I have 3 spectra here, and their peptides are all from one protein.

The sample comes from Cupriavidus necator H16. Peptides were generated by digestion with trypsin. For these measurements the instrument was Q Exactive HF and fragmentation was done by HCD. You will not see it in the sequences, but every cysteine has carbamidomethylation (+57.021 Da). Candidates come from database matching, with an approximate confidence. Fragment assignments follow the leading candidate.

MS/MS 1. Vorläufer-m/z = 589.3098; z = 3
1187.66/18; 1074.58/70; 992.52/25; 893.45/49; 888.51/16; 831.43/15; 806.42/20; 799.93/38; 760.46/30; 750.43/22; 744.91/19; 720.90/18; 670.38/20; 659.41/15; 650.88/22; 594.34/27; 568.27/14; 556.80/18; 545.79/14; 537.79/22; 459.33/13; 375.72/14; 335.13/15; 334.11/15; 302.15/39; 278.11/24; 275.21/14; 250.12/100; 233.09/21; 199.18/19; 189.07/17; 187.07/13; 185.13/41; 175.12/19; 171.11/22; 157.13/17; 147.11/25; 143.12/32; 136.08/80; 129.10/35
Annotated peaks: 147.11 is y(1), 275.21 is y(2), 459.33 is y(4), 659.41 is y(6), 760.46 is y(7), 888.51 is y(8), 1074.58 is y(10), 537.79 is y(10)++, 1187.66 is y(11), 594.34 is y(11)++, 650.88 is y(12)++, 744.91 is y(14)++, 278.11 is b(2), 335.13 is b(3), 129.10 is y(1)-H2O, 250.12 is a(2), 143.12 is int. IG-CO, 157.13 is int. AI-CO, 171.11 is int. IG, 185.13 is int. AI, 187.07 is int. GE, 189.07 is int. GM, 302.15 is int. GML, 136.08 is imm Y
Interpretation: NYGMLIGEQTAEAIKK
Confidence in the match: high
Runners-up: n/a

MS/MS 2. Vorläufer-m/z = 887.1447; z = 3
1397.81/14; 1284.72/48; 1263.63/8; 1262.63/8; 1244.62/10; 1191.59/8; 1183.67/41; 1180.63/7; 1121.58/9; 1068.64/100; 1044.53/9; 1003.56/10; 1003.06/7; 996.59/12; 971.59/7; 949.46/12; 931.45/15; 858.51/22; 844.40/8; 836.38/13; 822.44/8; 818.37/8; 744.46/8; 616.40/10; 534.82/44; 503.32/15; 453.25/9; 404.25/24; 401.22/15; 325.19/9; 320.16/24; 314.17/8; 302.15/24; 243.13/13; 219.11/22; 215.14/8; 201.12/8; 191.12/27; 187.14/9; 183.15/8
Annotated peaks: 404.25 is y(4), 503.32 is y(5), 616.40 is y(6), 744.46 is y(7), 858.51 is y(8), 971.59 is y(9), 1068.64 is y(10), 534.82 is y(10)++, 1183.67 is y(11), 1284.72 is y(12), 1397.81 is y(13), 219.11 is b(2), 320.16 is b(3), 836.38 is b(8), 949.46 is b(9), 1191.59 is b(11), 1262.63 is b(12), 302.15 is b(3)-H2O, 401.22 is b(4)-H2O, 818.37 is b(8)-H2O, 931.45 is b(9)-H2O, 1044.53 is b(10)-H2O, 1244.62 is b(12)-H2O, 191.12 is a(2), 187.14 is int. LT-CO, 201.12 is int. TV, 215.14 is int. LT, 243.13 is int. EI, 314.17 is int. LEA, 325.19 is int. PLN, 453.25 is int. PLNQ, 1263.63 is b(12) 13C
Interpretation: AFTVSSNEILEALTDPLNQIVSAVK
Confidence in the match: high
Runners-up: n/a

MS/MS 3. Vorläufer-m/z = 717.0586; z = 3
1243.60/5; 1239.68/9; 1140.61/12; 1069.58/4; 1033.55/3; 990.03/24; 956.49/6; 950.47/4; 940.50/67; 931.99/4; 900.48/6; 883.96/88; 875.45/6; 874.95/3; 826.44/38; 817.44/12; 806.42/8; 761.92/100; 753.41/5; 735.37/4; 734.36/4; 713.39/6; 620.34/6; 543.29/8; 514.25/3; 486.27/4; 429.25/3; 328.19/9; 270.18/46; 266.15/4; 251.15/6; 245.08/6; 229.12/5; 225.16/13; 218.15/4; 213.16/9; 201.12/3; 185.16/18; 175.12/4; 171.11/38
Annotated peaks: 218.15 is y(2), 429.25 is y(4), 486.27 is y(5), 543.29 is y(6), 956.49 is y(9), 1069.58 is y(10), 1140.61 is y(11), 1239.68 is y(12), 620.34 is y(12)++, 713.39 is y(14)++, 761.92 is y(15)++, 826.44 is y(16)++, 883.96 is y(17)++, 940.50 is y(18)++, 990.03 is y(19)++, 171.11 is b(2), 270.18 is b(3), 201.12 is y(2)-NH3, 753.41 is y(15)-NH3++, 817.44 is y(16)-H2O++, 874.95 is y(17)-H2O++, 875.45 is y(17)-NH3++, 900.48 is b(18)-H2O++, 185.16 is int. IV-CO, 213.16 is int. IV, 229.12 is int. LD, 245.08 is int. DE, 328.19 is int. VLD
Interpretation: GIVLDEPSVVAIRQEGGPNAK
Confidence in the match: high
Runners-up: n/a

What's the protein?
Cell shape-determining protein MreB (mreB, Q0KFF6).

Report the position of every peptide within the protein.
GIVLDEPSVVAIRQEGGPNAK (30-50), NYGMLIGEQTAEAIKK (206-221), AFTVSSNEILEALTDPLNQIVSAVK (249-273).

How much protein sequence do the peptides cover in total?
Coverage by residue: 62 of 347 (18%).